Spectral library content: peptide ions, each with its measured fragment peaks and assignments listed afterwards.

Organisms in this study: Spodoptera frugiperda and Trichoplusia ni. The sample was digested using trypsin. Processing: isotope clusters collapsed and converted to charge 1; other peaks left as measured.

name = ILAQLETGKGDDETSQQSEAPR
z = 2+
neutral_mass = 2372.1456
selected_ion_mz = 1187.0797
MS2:
129.762 = 6
147.381 = 6
147.394 = 21
147.415 = 25
147.427 = 9
147.441 = 7
178.189 = 8
199.181 = 11 [a2+]
227.174 = 16 [b2+]
272.173 = 12 [y2+]
294.013 = 7
298.213 = 11 [b3+]
315.240 = 7
318.223 = 8
343.209 = 13 [y3+]
426.273 = 13 [b4+]
557.764 = 8
702.169 = 8
749.372 = 10
921.495 = 9
974.948 = 12
1030.463 = 8
1038.477 = 10 [y19++]
1074.494 = 31
1132.509 = 9 [y10+]
1179.079 = 13
1311.646 = 8
1419.599 = 100 [y13+]
1547.698 = 15 [y14+]
1604.710 = 26 [y15+]
1705.744 = 40 [y16+]
1706.786 = 31
1817.827 = 8
1834.806 = 28 [y17+]
1948.923 = 10
Estimated probability: 0.99

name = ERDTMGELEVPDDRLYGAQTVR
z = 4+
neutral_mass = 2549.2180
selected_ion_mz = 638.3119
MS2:
157.134 = 2
175.119 = 2 [y1+]
185.129 = 2
187.072 = 1 [GE internal]
201.123 = 1 [TV internal]
243.134 = 2 [EL internal]
502.226 = 1 [b4+]
631.354 = 2 [y6+]
633.266 = 3 [b5+]
690.288 = 5 [b6+]
791.338 = 4 [a7+]
794.420 = 2 [y7+]
800.364 = 2
800.896 = 4
801.385 = 2
819.331 = 28 [b7+]
904.422 = 2 [a8+]
907.501 = 2 [y8+]
932.415 = 9 [b8+]
934.408 = 1
959.495 = 1 [y17++]
1033.465 = 4 [a9+]
1043.450 = 2 [b9-H2O+]
1061.457 = 24 [b9+]
1063.602 = 6 [y9+]
1132.538 = 1 [a10+]
1160.527 = 2 [b10+]
1178.629 = 27 [y10+]
1276.638 = 1 [y11-NH3+]
1293.659 = 6 [y11+]
1373.687 = 5 [y12-NH3+]
1390.709 = 100 [y12+]
1451.627 = 1
1471.661 = 3
1489.778 = 22 [y13+]
1618.821 = 27 [y14+]
1710.752 = 2
1728.761 = 11
1731.908 = 6 [y15+]
1799.796 = 10
Estimated probability: 0.98